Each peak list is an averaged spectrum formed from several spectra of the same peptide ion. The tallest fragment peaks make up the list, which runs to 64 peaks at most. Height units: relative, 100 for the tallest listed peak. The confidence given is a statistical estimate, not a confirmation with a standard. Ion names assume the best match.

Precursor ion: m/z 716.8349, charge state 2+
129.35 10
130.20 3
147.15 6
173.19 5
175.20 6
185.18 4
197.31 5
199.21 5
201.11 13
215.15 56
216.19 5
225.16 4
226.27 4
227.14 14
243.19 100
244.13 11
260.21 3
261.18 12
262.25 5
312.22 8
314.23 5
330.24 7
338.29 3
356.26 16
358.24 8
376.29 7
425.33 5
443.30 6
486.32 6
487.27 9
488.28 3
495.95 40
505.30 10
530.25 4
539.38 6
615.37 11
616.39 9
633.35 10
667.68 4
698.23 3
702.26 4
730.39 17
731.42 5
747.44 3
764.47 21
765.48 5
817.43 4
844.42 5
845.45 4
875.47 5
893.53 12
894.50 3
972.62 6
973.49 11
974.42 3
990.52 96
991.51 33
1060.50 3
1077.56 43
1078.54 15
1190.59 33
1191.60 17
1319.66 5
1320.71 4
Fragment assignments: 147.15 y1, 215.15 a2, 225.16 b2-18, 243.19 b2, 261.18 y2, 338.29 b3-18, 356.26 b3, 358.24 y3-18, 376.29 y3, 425.33 b4-18, 443.30 b4, 487.27 y4-18, 495.95 y8^2, 505.30 y4, 539.38 y9^2, 615.37 y5-18, 633.35 y5, 747.44 y6-17, 764.47 y6, 765.48 y6 isotope, 875.47 y7-18, 893.53 y7, 894.50 y7 isotope, 972.62 y8-18, 973.49 y8-17, 974.42 y8-17 isotope, 990.52 y8, 991.51 y8 isotope, 1060.50 y9-17, 1077.56 y9, 1078.54 y9 isotope, 1190.59 y10, 1191.60 y10 isotope, 1319.66 y11, 1320.71 y11 isotope
Best match: IELSPEMQEDNK (very high, 99%)
Modified residues: none
Matched intensity: 77%

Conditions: The biological source of the sample is Zea mays. Fragmentation used: HCD. The fragment scans are low resolution (about ±0.5 m/z).